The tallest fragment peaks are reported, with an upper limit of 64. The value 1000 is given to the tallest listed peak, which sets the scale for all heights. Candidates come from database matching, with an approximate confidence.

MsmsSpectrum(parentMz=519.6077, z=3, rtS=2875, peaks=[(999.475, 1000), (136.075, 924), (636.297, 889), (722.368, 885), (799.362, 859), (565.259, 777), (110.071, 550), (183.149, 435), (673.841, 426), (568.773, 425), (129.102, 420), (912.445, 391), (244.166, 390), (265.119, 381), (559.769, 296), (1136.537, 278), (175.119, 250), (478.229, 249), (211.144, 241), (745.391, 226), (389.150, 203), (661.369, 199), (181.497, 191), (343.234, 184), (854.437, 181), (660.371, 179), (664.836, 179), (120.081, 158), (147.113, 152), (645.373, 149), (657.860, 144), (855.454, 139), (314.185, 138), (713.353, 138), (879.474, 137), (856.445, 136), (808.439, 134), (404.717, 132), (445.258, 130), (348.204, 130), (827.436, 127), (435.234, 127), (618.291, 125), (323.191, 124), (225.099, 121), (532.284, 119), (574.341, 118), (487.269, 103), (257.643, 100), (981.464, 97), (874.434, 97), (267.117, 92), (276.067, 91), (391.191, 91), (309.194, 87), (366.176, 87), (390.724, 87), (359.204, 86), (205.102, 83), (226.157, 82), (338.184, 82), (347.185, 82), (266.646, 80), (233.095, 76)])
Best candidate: LPPLHSLYASSSER
Confidence in the match: 0.99
Modified residues: none | Calculated monoisotopic mass: 1555.7995 Da | Bonds covered: 11 of 13 | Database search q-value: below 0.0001 | Protein: Cyclic nucleotide-binding domain-containing protein (TGME49_295850, A0A125YQM1) | Observed mass: 1555.801 Da | Residues whose order the peaks leave open: P3-L4, S12-E13
Assignments: 999.475 (y9), 136.075 (imm Y), 636.297 (y6), 722.368 (y13++), 799.362 (y7), 565.259 (y5), 110.071 (imm H), 183.149 (a2), 673.841 (y12++), 568.773 (y10++), 912.445 (y8), 559.769 (y10-H2O++), 1136.537 (y10), 175.119 (y1), 478.229 (y4), 211.144 (b2), 664.836 (y12-H2O++), 645.373 (b6), 314.185 (b6-H2O++), 445.258 (internal PPLH), 348.204 (internal PLH), 435.234 (internal PLHS), 618.291 (y6-H2O), 323.191 (b6++), 225.099 (internal HS), 981.464 (y9-H2O), 391.191 (y3), 338.184 (internal LHS)

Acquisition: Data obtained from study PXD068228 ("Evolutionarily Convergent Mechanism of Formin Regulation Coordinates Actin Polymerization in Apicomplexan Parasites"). Sampled organism(s): Toxoplasma gondii ME49. Experimental condition: strain: ME49; extract: in-gel tryptic digest. The peptides come from proteins digested with trypsin. Data were collected on Orbitrap Eclipse.